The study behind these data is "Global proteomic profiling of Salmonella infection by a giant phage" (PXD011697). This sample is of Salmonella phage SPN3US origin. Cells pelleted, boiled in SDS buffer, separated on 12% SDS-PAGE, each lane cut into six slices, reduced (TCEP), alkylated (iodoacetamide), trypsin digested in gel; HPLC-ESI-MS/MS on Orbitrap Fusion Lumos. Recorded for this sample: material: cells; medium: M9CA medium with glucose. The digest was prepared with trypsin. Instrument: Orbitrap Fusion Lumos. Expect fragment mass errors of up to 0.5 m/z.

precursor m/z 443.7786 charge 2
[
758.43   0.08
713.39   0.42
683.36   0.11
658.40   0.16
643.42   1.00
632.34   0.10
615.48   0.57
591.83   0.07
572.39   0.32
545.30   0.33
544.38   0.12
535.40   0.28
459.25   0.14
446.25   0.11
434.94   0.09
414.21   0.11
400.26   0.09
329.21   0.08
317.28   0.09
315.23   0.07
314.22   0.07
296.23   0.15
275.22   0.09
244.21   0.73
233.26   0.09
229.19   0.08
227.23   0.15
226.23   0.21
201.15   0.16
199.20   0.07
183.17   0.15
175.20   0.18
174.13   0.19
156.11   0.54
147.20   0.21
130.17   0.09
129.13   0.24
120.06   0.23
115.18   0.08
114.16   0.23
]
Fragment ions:
* 147.20 = y1+ +K
* 244.21 = y2+ +P
* 315.23 = y3+ +A
* 183.17 = b1+ +(+26.02)-R
* 459.25 = b3+ +YI
* 572.39 = b4+ +L
* 643.42 = b5+ +A
* 129.13 = y1-H2O+
* 226.23 = y2-H2O+
* 329.21 = b2-NH3+
* 544.38 = a4+
* 434.94 = precursor-H2O++
Peptide candidates:
- (+26.02)-RYILAPK	80%
Neutral mass: 885.543 Da